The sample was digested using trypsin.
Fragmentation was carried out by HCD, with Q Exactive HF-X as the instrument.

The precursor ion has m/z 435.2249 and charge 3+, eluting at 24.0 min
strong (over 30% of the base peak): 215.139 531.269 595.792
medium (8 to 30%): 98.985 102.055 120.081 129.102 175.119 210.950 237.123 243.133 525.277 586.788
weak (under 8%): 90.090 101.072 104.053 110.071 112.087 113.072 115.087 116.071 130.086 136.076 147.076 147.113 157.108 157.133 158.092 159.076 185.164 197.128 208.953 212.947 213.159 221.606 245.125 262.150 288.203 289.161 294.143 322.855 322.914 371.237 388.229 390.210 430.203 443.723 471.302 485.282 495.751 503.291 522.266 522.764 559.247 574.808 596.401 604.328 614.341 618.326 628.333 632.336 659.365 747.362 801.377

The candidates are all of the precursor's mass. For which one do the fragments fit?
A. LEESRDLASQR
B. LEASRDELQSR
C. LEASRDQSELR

B fits best.

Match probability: 0.99
Labelled peaks: 175.12 -> y1 | 262.15 -> y2 | 390.21 -> y3 | 503.29 -> y4 | 632.34 -> y5 | 747.36 -> y6 | 495.75 -> y8++ | 531.27 -> y9++ | 595.79 -> y10++ | 243.13 -> b2 | 801.38 -> b7 | 157.11 -> y1-H2O | 158.09 -> y1-NH3 | 245.13 -> y2-NH3 | 485.28 -> y4-H2O | 443.72 -> y7-NH3++ | 522.27 -> y9-H2O++ | 586.79 -> y10-H2O++ | 215.14 -> a2 | 159.08 -> int(AS) | 430.20 -> int(ASRD) | 101.07 -> imm(Q) | 102.06 -> imm(E) | 112.09 -> imm(R-NH3) | 522.76 -> y9-H2O++ 13C